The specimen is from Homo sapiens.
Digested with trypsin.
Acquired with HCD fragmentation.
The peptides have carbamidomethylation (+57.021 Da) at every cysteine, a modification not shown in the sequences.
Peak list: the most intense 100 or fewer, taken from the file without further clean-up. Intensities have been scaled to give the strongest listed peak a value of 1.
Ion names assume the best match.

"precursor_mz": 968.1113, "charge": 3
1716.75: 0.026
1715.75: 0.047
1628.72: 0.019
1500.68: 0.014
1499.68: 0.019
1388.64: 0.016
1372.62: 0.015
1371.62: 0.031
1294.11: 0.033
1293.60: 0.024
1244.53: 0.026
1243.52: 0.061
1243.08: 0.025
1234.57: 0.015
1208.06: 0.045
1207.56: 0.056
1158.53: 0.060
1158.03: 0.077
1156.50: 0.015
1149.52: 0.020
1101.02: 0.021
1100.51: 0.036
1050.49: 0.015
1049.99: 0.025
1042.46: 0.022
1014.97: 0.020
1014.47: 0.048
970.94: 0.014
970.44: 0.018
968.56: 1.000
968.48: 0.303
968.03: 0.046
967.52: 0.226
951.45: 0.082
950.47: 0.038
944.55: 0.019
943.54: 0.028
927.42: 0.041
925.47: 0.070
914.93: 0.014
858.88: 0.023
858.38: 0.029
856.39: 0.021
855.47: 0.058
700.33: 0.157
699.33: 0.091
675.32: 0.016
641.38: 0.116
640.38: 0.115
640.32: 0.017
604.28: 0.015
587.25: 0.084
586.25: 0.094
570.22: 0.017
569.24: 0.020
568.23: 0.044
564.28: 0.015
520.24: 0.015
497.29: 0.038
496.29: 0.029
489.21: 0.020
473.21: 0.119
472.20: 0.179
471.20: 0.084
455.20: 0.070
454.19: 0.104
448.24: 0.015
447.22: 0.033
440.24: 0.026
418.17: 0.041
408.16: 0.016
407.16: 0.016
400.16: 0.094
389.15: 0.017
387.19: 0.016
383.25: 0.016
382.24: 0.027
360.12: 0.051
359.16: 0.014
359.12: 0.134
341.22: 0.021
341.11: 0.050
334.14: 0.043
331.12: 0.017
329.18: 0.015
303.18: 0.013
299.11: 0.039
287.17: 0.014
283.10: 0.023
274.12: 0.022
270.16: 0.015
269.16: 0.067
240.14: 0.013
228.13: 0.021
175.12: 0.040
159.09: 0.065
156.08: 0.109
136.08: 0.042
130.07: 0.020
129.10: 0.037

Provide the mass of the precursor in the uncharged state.
2901.312 Da = 3 × (m/z − 1.00728).

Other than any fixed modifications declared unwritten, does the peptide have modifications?
Yes, this peptide has carbamylation on the N-terminus.

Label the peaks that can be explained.
159.09 [Imm-W], 175.12 [y1+], 299.11 [b2-H2O+], 303.18 [y2+], 329.18 [QIS internal], 359.16 [DTAA internal], 387.19 [TAVD internal], 400.16 [b3-H2O+], 418.17 [b3+], 440.24 [y3+], 471.20 [b4-H2O+], 489.21 [b4+], 640.32 [y5+], 856.39 [y7+], 858.38 [y15++], 858.88 [y15++ isotope], 914.93 [y16++], 927.42 [y8+], 970.44 [y17-NH3++], 970.94 [y17-NH3++ isotope], 1014.47 [y18++], 1014.97 [y18++ isotope], 1042.46 [y9+], 1049.99 [y19++], 1050.49 [y19++ isotope], 1100.51 [y20++], 1101.02 [y20++ isotope], 1149.52 [y21-NH3++], 1156.50 [y10+], 1158.03 [y21++], 1158.53 [y21++ isotope], 1207.56 [y22++], 1208.06 [y22++ isotope], 1234.57 [y23-NH3++], 1243.08 [y23++], 1243.52 [y11+], 1244.53 [y11+ isotope], 1293.60 [y24++], 1294.11 [y24++ isotope], 1371.62 [y12+], 1372.62 [y12+ isotope], 1499.68 [y13+], 1500.68 [y13+ isotope], 1628.72 [y14+], 1715.75 [y15+], 1716.75 [y15+ isotope]

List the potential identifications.
1. (carb)-SWTAVDTAAQISEQKSNDASEAEHQR [confident]

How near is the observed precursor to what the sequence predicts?
The theoretical m/z is 968.1114, which gives an error of -0.2 ppm.

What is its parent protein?
HLA class I histocompatibility antigen, alpha chain E (HLA-E, P13747), residues 153 to 178.

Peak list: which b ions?
b3 and b4.

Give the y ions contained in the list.
y1, y2, y3, y5, y7, y8, y9, y10, y11, y12, y13, y14, y15, y16, y18, y19, y20, y21, y22, y23 and y24.